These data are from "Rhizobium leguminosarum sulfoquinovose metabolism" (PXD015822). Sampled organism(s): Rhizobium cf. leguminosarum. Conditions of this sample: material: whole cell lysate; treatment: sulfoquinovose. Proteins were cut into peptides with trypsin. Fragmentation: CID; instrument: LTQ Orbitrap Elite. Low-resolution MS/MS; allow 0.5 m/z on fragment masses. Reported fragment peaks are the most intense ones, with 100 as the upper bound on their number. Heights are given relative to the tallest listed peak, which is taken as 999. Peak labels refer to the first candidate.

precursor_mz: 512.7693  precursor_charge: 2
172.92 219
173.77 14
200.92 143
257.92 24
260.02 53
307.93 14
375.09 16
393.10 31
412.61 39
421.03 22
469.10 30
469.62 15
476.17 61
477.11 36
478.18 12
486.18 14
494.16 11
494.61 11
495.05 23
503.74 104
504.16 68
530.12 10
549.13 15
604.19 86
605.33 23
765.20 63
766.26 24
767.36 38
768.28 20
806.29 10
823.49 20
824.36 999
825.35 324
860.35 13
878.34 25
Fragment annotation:
260.02,y2
375.09,y3
476.17,y4
604.19,y5
767.36,y6
824.36,y7
412.61,y7^2
469.10,y8^2
200.92,b2
257.92,b3
421.03,b4
549.13,b5
765.20,b7
878.34,b8
806.29,y7-H2O
172.92,a2
393.10,a4
503.74,precursor-H2O^2
605.33,y5 isotope
766.26,b7 isotope
768.28,y6 isotope
825.35,y7 isotope
Call: SIGYQTDIK, probability 0.99
Modifications: none; Precursor error: +0.4 ppm; Matched intensity: 90%; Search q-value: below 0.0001; Residues whose order the peaks leave open: none